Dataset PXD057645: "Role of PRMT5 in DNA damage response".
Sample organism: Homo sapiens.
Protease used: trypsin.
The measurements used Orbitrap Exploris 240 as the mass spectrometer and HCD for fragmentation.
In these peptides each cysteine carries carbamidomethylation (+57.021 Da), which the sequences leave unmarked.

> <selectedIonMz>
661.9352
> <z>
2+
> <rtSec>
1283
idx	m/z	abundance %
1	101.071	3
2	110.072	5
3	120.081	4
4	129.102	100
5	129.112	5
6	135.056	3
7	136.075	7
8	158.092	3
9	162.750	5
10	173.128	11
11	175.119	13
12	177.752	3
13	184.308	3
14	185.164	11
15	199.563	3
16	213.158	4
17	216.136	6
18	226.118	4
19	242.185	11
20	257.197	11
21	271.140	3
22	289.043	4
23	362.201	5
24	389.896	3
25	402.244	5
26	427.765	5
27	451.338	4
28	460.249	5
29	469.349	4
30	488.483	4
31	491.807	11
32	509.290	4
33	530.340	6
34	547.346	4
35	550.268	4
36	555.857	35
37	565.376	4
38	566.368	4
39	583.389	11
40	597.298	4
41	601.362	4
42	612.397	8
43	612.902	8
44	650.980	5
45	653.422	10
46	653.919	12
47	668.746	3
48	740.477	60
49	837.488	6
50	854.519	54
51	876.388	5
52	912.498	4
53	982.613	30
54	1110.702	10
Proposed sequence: VLKKNPLKNLR (firm)
Modifications: none
Bonds covered: 8 of 10
From protein: Large ribosomal subunit protein uL4 (RPL4, P36578)
Measured neutral mass: 1321.856 Da
Residues whose order the peaks leave open: P6-L7, N9-L10
Ions assigned: 175.119 -> y(1) +R | 402.244 -> y(3) +NL | 530.340 -> y(4) +K | 740.477 -> y(6) +PL | 854.519 -> y(7) +N | 427.765 -> y(7)++ | 982.613 -> y(8) +K | 491.807 -> y(8)++ | 1110.702 -> y(9) +K | 555.857 -> y(9)++ | 612.397 -> y(10)++ +L | 213.158 -> b(2) +VL | 469.349 -> b(4) +KK | 583.389 -> b(5) +N | 158.092 -> y(1)-NH3 | 837.488 -> y(7)-NH3 | 547.346 -> y(9)-NH3++ | 451.338 -> b(4)-H2O | 565.376 -> b(5)-H2O | 566.368 -> b(5)-NH3 | 185.164 -> a(2) | 653.422 -> precursor-NH3++ | 242.185 -> int. LK | 257.197 -> int. KK | 129.112 -> Imm-R | 612.902 -> y(10)++ isotope | 653.919 -> precursor-NH3++ isotope